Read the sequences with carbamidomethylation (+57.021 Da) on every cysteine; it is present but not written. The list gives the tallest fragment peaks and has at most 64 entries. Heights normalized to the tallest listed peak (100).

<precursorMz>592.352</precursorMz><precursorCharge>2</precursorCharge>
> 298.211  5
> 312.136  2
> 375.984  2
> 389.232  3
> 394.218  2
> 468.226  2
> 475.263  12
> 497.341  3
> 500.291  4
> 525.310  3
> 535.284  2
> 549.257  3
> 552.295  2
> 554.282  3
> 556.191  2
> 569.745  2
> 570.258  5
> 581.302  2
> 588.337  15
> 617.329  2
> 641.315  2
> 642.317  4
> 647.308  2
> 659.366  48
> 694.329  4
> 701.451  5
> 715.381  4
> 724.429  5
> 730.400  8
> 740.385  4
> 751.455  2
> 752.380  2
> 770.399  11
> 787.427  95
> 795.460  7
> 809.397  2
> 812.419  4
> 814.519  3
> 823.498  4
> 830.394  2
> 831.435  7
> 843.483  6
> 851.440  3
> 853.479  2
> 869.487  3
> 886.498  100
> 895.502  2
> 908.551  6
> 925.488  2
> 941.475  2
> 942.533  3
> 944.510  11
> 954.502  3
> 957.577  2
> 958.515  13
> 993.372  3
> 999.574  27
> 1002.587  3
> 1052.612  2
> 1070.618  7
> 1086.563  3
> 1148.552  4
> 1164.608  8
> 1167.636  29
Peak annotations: 298.211 = b3; 389.232 = y3; 394.218 = y7^2; 500.291 = y9^2; 588.337 = y5; 659.366 = y6; 724.429 = b7; 770.399 = y7-NH3; 787.427 = y7; 795.460 = b8; 869.487 = y8-NH3; 886.498 = y8; 908.551 = b9; 999.574 = y9; 1052.612 = y10-H2O; 1070.618 = y10
First choice: LAIVQAQALEK 0.99
PTMs: none
Elemental formula: C53H94N14O16
Intensity explained: 62%
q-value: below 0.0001
Protein: Bromodomain-containing protein (PDIGIT_LOCUS12168, A0A9W4UPE6)
Organism: Periconia digitata
Measured neutral mass: 1182.689 Da
Order not fixed by the main ion series: E10-K11

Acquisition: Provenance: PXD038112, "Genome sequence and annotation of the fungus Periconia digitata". The biological material was derived from Periconia digitata. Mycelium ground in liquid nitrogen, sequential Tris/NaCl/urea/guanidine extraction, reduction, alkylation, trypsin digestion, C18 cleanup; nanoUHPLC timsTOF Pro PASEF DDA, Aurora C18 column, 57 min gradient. The digestion used trypsin. What were the spectra measured on? timsTOF Pro.